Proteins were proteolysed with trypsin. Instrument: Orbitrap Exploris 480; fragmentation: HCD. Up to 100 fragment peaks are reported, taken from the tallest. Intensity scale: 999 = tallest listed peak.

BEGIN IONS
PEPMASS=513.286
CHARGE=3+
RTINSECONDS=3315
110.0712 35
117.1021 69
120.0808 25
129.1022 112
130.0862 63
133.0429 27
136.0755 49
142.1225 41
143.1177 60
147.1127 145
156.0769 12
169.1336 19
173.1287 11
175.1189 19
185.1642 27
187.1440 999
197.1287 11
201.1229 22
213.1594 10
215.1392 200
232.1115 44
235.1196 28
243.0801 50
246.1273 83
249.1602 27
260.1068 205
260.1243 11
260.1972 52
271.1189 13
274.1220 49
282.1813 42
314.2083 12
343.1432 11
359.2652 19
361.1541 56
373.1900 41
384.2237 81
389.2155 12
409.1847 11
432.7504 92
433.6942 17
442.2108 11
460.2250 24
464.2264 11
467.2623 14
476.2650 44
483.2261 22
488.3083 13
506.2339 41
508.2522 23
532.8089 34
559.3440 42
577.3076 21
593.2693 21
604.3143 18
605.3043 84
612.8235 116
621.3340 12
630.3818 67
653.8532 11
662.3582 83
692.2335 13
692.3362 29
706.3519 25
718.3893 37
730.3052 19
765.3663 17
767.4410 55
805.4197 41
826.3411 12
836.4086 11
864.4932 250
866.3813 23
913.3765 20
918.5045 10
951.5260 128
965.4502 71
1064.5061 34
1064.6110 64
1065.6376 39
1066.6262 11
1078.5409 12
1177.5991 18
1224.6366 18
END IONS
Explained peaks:
147.1127: y1 +K
260.1972: y2 +I
359.2652: y3 +V
488.3083: y4 +E
559.3440: y5 +A
630.3818: y6 +A
767.4410: y7 +H
384.2237: y7 2+
864.4932: y8 +P
432.7504: y8 2+
951.5260: y9 +S
476.2650: y9 2+
1064.6110: y10 +L
532.8089: y10 2+
1224.6366: y11 +C[Carbamidomethyl]
612.8235: y11 2+
662.3582: y12 2+ +V
215.1392: b2 +TI
314.2083: b3 +V
129.1022: y1-H2O
130.0862: y1-NH3
467.2623: y9-H2O 2+
604.3143: y11-NH3 2+
197.1287: b2-H2O
187.1440: a2
173.1287: internal LS-CO
185.1642: internal IV-CO
201.1229: internal LS
213.1594: internal IV
232.1115: internal VC[Carbamidomethyl]-CO
235.1196: internal PH
246.1273: internal C[Carbamidomethyl]L-CO
260.1068: internal VC[Carbamidomethyl]
274.1220: internal C[Carbamidomethyl]L
343.1432: internal C[Carbamidomethyl]LS-H2O
361.1541: internal C[Carbamidomethyl]LS
373.1900: internal IVC[Carbamidomethyl]
409.1847: internal HAAE
460.2250: internal VC[Carbamidomethyl]LS
506.2339: internal PHAAE
605.3043: internal PHAAEV
110.0712: Imm-H
133.0429: Imm-C(cam)
Putative peptide: TIVC[Carbamidomethyl]LSPHAAEVIK, 99%
Calculated mass: 1536.8334 Da
Matched intensity: 77%
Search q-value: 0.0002
Measured neutral mass: 1536.836 Da